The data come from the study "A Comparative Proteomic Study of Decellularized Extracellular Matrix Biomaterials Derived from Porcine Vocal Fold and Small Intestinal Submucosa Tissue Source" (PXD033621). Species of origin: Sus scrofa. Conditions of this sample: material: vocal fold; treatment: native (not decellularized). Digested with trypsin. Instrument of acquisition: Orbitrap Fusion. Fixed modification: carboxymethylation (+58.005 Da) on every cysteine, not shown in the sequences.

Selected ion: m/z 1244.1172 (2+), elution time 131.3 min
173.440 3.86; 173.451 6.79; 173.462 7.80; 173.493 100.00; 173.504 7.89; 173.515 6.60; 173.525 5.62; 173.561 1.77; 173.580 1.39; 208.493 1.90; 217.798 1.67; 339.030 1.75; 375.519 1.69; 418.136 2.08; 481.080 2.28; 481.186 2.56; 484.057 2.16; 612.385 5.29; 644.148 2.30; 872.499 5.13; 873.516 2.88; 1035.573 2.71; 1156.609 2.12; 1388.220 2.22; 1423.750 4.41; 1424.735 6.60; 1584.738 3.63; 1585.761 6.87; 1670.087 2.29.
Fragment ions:
612.385 y5+
872.499 y7+
1423.750 y12+
1584.738 y13+
1035.573 y8+
Plausible peptides: {"EGLVLEYVCPSGFYPYPVQIR": "highly likely, 90%"}
Formula: C117H171N25O33S; Calculated mass: 2486.2192 Da; Matched intensity: 10%; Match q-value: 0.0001; Residues the ladder does not order: E1-V8, P10-F13, P15-Y16, P17-R21